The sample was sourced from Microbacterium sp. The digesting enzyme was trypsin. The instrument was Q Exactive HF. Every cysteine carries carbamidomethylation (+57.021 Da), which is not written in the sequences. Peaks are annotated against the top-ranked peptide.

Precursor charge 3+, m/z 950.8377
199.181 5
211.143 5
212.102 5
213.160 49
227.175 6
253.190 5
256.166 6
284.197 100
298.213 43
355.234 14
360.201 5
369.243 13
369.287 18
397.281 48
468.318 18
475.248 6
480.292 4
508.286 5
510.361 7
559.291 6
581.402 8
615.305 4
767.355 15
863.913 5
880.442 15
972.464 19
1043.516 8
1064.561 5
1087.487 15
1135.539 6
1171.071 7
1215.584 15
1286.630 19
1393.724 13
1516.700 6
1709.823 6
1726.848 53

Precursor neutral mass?
2849.491 Da, i.e. (m/z − 1.00728) × 3.

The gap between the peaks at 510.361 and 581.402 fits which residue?
The separation is 71.041, consistent with alanine (A) at residue mass 71.037.

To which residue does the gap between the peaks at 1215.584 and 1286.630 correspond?
Gap of 71.046 observed, consistent with residue mass 71.037 for alanine (A).

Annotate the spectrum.
internal LL-28 199.18
internal LP 211.14
b2 213.16
internal LL 227.18
internal LAA 256.17
b3 284.20
internal IAL 298.21
y3 360.20
a4 369.29
b4 397.28
b5 510.36
y5 559.29
b6 581.40
y15(2+) 863.91
y8 972.46
y9 1087.49
y20(2+) 1135.54
y21(2+) 1171.07
y10 1215.58
y11 1286.63
y13 1516.70
y15-17 1709.82
y15 1726.85

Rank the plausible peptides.
VIALLAAETELPITEAKDHFEAQANR
Est. probability: 99%
Alternative assignments: -